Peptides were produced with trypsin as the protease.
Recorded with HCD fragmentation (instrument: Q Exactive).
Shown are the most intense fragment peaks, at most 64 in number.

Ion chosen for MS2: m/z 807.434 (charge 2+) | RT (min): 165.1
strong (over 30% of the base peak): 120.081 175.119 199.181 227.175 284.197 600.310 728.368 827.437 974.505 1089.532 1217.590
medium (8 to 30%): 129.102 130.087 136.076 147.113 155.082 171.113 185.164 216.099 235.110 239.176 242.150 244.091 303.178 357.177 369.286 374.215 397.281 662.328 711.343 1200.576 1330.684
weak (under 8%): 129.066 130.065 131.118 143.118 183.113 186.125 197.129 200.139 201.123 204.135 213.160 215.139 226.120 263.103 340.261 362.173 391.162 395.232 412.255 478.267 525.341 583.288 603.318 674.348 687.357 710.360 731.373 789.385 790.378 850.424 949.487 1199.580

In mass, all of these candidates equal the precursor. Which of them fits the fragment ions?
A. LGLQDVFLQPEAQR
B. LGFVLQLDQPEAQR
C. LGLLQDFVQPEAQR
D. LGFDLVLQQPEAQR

C, sequence LGLLQDFVQPEAQR. b and y ions with a match: 9 for A, 6 for B, 14 for C and 6 for D.

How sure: 99%
Fragment ions:
120.081  imm. F
143.118  a2
171.113  b2
175.119  y1
199.181  internal LL-CO
216.099  internal QD-CO
226.120  internal QP
227.175  internal LL
235.110  internal DF-CO
242.150  internal LQ
244.091  internal QD
263.103  internal DF
284.197  b3
303.178  y2
357.177  internal LQD
362.173  internal DFV
369.286  a4
374.215  y3
391.162  internal QDF
397.281  b4
412.255  internal GLLQ
525.341  b5
583.288  y5-NH3
600.310  y5
710.360  y6-H2O
711.343  y6-NH3
728.368  y6
827.437  y7
974.505  y8
1089.532  y9
1199.580  y10-H2O
1217.590  y10
1330.684  y11